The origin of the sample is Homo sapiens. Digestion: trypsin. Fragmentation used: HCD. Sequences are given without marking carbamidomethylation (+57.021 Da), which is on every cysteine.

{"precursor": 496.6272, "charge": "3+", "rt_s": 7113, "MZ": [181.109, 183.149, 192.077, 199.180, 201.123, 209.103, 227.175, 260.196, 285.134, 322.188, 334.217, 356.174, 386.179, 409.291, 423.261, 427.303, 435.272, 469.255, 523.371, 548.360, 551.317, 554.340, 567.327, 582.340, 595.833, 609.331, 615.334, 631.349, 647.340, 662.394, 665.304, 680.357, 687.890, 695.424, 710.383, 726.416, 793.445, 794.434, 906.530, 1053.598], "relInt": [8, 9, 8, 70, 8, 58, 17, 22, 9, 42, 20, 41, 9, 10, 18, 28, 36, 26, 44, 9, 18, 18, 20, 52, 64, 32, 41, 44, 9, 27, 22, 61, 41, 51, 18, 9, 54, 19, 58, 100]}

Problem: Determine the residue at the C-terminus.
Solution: The residue is lysine (K).

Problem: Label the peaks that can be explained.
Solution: 1053.598 (y8), 199.180 (a2), 595.833 (y9²⁺), 680.357 (y5), 209.103 (AH internal), 906.530 (y7), 793.445 (y6), 582.340 (b5), 695.424 (b6), 631.349 (y10²⁺), 322.188 (IAH internal), 687.890 (y11²⁺), 356.174 (AHF internal), 435.272 (b4), 469.255 (IAHF internal), 260.196 (y2), 551.317 (y4), 423.261 (y3), 227.175 (b2), 285.134 (HF internal), 181.109 (AH-CO internal)

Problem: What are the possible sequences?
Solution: IIAHFLIQ(deam)QYLK, fairly high, 95%

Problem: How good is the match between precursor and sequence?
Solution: The expected m/z is 496.6255, making the error +3.3 ppm.

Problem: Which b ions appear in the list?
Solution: b2, b4, b5 and b6.

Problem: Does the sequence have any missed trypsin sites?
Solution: No, none.